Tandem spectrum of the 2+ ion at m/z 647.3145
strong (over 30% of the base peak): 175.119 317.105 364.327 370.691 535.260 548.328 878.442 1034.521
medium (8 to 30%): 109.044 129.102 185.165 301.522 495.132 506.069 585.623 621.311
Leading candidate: DGSGVTK(+114.04)SSWR 98%
Modifications: a diglycine remnant of ubiquitin on K7
Chemical formula: C53H84N18O20
Calculated monoisotopic mass: 1292.6109 Da
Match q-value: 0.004
Organism: Homo sapiens
Stretches of unproven order: D1-S3, T6-K7, S8-W10
Interpreted peaks: 175.119 [y1+], 535.260 [y4+], 878.442 [y6+], 1034.521 [y8+], 317.105 [b4+]

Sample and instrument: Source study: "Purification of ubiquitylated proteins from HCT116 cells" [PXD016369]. Material from Homo sapiens was analysed. Protein cleavage by trypsin. Instrument for these spectra: Q Exactive.